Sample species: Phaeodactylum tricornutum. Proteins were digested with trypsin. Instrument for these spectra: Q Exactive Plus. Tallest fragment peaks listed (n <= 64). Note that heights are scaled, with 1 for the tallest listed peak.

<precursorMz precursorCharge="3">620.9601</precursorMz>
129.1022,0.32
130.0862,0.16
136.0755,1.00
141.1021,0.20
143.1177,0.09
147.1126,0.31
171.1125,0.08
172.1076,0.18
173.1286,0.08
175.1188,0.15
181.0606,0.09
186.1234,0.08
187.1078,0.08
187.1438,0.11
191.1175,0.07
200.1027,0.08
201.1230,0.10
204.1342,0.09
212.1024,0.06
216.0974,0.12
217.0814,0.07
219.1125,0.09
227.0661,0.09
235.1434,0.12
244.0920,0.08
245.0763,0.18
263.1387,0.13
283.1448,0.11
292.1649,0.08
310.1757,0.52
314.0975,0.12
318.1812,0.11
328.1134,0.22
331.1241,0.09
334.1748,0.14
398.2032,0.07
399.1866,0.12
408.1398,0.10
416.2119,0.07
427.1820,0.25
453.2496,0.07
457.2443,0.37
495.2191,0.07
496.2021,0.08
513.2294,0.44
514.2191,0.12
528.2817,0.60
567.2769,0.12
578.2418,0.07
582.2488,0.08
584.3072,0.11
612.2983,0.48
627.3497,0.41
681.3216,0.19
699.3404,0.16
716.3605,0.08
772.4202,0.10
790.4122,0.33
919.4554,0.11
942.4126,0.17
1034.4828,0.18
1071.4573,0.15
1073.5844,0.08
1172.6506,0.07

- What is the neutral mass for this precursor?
  The calculation (m/z − 1.00728) × 3 returns 1859.858 Da.

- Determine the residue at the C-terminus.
  Residue: lysine (K).

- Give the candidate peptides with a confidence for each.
  * [Carbamidomethyl]-KPDDVSQDEYVAFYK (85%)

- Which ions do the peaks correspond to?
  y1-H2O = 129.1022, y1-NH3 = 130.0862, immonium Y = 136.0755, internal-VA-CO = 143.1177, y1 = 147.1126, internal-VA = 171.1125, b1 = 186.1234, internal-VS = 187.1078, internal-AF-CO = 191.1175, internal-SQ = 216.0974, internal-DE-CO = 217.0814, internal-AF = 219.1125, internal-DE-H2O = 227.0661, internal-YV-CO = 235.1434, internal-QD = 244.0920, internal-DE = 245.0763, internal-YV = 263.1387, y2-H2O = 292.1649, y2 = 310.1757, internal-VAF = 318.1812, internal-PDD = 328.1134, internal-SQD = 331.1241, internal-YVA = 334.1748, b3 = 398.2032, internal-DEY = 408.1398, internal-PDDV = 427.1820, y3 = 457.2443, b4-H2O = 495.2191, b4-NH3 = 496.2021, b4 = 513.2294, y4 = 528.2817, a5 = 584.3072, b5 = 612.2983, y5 = 627.3497, b6-H2O = 681.3216, y6 = 790.4122, y7 = 919.4554, b8 = 942.4126, y8 = 1034.4828, b9 = 1071.4573